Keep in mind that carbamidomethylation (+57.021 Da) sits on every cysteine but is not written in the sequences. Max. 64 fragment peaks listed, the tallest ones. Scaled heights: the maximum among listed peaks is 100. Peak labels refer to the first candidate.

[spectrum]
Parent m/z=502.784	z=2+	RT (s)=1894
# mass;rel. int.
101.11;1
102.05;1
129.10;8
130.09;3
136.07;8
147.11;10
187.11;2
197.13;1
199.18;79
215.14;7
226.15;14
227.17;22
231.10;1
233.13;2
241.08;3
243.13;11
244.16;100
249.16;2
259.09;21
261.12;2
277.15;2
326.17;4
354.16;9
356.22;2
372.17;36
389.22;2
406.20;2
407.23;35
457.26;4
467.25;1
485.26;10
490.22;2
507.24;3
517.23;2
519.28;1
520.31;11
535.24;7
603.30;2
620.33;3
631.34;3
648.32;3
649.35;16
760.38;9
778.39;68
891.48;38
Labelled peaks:
y(1) 147.11
y(2) 244.16
y(3) 407.23
y(4) 520.31
y(5) 649.35
y(6) 778.39
y(7) 891.48
b(2) 227.17
b(3) 356.22
b(4) 485.26
y(1)-H2O 129.10
y(1)-NH3 130.09
y(2)-H2O 226.15
y(3)-H2O 389.22
y(5)-H2O 631.34
y(6)-H2O 760.38
b(4)-H2O 467.25
a(2) 199.18
a(4) 457.26
int(LE-CO) 215.14
int(EE-CO) 231.10
int(YP-CO) 233.13
int(EE-H2O) 241.08
int(LE) 243.13
int(IY-CO) 249.16
int(EE) 259.09
int(YP) 261.12
int(IY) 277.15
int(LEE-H2O) 354.16
int(LEE) 372.17
int(EIY) 406.20
int(EEIY) 535.24
K immonium 101.11
E immonium 102.05
Y immonium 136.07
Shortlist:
1) ILEEIYPK (prob. 99%)
PTMs: none
Elemental formula: C48H77N9O14
Explained intensity: 96%
Bond coverage: 7 of 7
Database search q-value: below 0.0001
Source protein: DUF3109 family protein (Fjoh_0523, A5FMK3)
Location: 46-53
Organism: Flavobacterium johnsoniae
Residues whose order the peaks leave open: none

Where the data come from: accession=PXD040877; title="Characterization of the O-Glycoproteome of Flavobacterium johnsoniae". Source species: Flavobacterium johnsoniae UW101. Experimental condition: strain: UW101; material: soluble fraction; extract: SDS-PAGE gel bands, trypsin digest. Enzyme used for proteolysis: trypsin. The instrument was Orbitrap Fusion Lumos.